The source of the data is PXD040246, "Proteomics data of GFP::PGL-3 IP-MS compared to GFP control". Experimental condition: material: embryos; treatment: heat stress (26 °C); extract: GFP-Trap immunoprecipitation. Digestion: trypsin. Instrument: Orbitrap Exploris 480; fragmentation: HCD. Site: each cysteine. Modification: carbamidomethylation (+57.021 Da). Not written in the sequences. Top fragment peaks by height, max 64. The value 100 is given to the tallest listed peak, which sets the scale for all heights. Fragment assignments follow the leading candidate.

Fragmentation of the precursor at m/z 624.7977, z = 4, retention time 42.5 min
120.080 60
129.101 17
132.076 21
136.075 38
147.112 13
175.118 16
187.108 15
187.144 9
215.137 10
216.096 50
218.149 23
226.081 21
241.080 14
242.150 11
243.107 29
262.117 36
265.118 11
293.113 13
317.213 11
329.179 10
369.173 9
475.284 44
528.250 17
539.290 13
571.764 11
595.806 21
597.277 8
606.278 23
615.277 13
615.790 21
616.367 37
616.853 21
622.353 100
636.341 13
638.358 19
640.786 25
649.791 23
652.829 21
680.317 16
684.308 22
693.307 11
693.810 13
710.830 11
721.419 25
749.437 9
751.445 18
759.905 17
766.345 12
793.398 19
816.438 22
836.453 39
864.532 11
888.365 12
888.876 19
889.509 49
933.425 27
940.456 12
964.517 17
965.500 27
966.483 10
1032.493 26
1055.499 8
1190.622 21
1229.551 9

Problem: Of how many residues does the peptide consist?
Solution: The peptide is 22 residues long.

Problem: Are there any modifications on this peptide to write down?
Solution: No.

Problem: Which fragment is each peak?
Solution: y1 +K at 147.112; y2 +A at 218.149; y3 +V at 317.213; y5 +GT at 475.284; y6 +F at 622.353; y7 +V at 721.419; y8 +D at 836.453; y9 +E at 965.500; b2 +YE at 293.113; b5 +LHH at 680.317; b6 +I at 793.398; b7 +F at 940.456; b8 +D at 1055.499; b8^2+ at 528.250; b9^2+ +S at 571.764; b10 +S at 1229.551; b10^2+ at 615.277; b13^2+ +SSQ at 766.345; b15^2+ +ED at 888.365; y1-H2O at 129.101; b10-H2O^2+ at 606.278; b11-H2O^2+ at 649.791; b12-H2O^2+ at 693.307; a2 at 265.118; internal-SQ at 216.096; internal-GTVA at 329.179; F immonium at 120.080; Y immonium at 136.075; b12-H2O^2+ isotope at 693.810

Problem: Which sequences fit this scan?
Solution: YELHHIFDSSSSQEDVFGTVAK, probability 99%

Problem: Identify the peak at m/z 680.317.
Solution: At m/z 680.317: b5, corresponding to the first 5 residues (YELHH), charge 1+.